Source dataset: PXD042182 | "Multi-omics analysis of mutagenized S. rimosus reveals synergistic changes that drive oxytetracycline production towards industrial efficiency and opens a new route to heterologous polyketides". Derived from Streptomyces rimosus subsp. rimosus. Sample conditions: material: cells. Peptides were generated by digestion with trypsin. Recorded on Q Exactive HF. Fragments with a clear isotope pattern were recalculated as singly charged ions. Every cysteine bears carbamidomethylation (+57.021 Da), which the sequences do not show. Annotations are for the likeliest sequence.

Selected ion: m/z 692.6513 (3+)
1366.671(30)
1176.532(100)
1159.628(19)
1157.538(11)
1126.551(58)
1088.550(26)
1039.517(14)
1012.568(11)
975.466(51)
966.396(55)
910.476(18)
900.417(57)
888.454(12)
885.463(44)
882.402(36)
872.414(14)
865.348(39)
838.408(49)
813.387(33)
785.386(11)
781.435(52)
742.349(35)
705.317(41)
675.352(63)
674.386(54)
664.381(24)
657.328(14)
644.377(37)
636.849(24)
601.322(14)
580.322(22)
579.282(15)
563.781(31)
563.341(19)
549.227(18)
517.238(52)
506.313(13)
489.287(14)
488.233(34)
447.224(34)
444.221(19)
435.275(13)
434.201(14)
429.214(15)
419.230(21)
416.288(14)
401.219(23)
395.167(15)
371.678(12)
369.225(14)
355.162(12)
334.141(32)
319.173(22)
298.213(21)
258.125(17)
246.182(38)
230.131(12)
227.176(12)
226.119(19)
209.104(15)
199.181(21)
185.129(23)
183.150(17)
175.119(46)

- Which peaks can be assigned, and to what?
  y1 +R: 175.119
y3 +SG: 319.173
y4 +D: 434.201
y5 +D: 549.227
y7 +GV: 705.317
y8 +C: 865.348
y9 +T: 966.396
y11 +PL: 1176.532
b5: 517.238
b7 +PQ: 742.349
b7²⁺: 371.678
b8 +A: 813.387
b9 +S: 900.417
b9-H2O: 882.402
a8: 785.386

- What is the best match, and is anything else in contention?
  RSDGTPQASPLTCGVDDSGR, firm